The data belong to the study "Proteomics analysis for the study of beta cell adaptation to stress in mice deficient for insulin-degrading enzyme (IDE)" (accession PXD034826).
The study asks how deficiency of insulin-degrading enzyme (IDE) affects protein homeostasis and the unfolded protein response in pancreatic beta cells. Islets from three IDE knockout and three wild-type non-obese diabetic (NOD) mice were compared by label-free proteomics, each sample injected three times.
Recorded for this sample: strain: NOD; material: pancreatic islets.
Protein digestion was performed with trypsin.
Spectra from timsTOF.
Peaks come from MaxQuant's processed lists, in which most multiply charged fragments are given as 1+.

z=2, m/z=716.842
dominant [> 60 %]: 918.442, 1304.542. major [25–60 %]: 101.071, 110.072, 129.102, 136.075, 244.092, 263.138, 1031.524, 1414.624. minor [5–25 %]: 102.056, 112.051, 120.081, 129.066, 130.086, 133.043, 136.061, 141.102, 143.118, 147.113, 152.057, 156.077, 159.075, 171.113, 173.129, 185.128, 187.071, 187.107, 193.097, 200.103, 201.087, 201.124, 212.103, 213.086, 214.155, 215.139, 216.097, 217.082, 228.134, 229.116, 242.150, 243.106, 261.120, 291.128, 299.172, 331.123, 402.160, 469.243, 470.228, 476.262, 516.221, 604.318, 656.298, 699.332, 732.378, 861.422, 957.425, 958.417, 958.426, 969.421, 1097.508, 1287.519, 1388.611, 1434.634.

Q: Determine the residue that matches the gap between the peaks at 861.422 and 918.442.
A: The difference is 57.020, which corresponds to glycine (G), residue mass 57.021.

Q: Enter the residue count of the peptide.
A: It contains 13 residues.

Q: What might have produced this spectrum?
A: ASDQLGEQQGRPF (0.99)

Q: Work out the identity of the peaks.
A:
imm(Q)	101.071
imm(E)	102.056
imm(F)	120.081
b2	159.075
y2	263.138
internal QLG	299.172
internal SDQ	331.123
b4	402.160
y4	476.262
y5	604.318
y6	732.378
y7	861.422
y8	918.442
b9	957.425
y9	1031.524

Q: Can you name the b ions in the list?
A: b2, b4 and b9.